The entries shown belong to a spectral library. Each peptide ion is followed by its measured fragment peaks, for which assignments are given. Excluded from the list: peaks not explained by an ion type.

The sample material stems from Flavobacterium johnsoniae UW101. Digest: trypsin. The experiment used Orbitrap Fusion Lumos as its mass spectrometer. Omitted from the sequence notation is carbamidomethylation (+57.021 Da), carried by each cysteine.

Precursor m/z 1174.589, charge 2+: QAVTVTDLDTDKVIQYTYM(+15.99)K
-----
172.108  36 a2+
173.128  17 internal-VT-CO
182.092  31 b2-H2O+
183.113  19 internal-VT-H2O
200.103  96 b2+
201.124  42 internal-VT
213.159  19 internal-VI
230.150  34 y2-CH4SO+
281.162  24 b3-H2O+
282.145  36 b3-NH3+
294.149  71 y2+
299.172  100 b3+
382.209  98 b4-H2O+
383.193  58 b4-NH3+
393.214  35 y3-CH4SO+
400.220  39 b4+
445.194  19 internal-TDLD
457.211  39 y3+
481.277  43 b5-H2O+
482.260  18 b5-NH3+
494.262  39 y4-CH4SO+
558.259  32 y4+
657.325  38 y5-CH4SO+
697.354  27 b7-H2O+
721.324  39 y5+
785.385  39 y6-CH4SO+
849.383  36 y6+
898.468  42 y7-CH4SO+
943.482  17 b9+
962.463  40 y7+
997.534  22 y8-CH4SO+
1142.584  22 parent-CH4SO++
1166.079  34 parent-NH3++
1189.629  34 y9+
1341.701  37 y11-CH4SO+
1369.687  22 b13-NH3+
1386.714  22 b13+
1405.701  24 y11+
1406.710  30 y11+ iso1
1456.735  33 y12-CH4SO+
1482.778  19 b14-NH3+
1499.793  18 b14+
1520.730  27 y12+
1569.816  40 y13-CH4SO+
1684.849  31 y14-CH4SO+
1785.889  60 y15-CH4SO+
1849.880  26 y15+
1850.895  48 y15+ iso1
1986.007  22 y17-CH4SO+
-----
Confidence: almost certain

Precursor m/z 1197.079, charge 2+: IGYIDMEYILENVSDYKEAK
-----
221.091  26 internal-GY
261.089  23 internal-ME
329.181  25 y3-H2O+
334.175  61 b3+
347.192  26 y3+
376.117  29 internal-DME
449.203  32 internal-GYID
475.288  45 y4+
539.181  24 internal-DMEY
638.348  79 y5+
822.373  30 b7+
840.408  33 y7+
1053.518  56 y9+
1182.557  57 y10+
1295.647  100 y11+
1408.716  55 y12+
1831.861  43 y15+
-----
Confidence: almost certain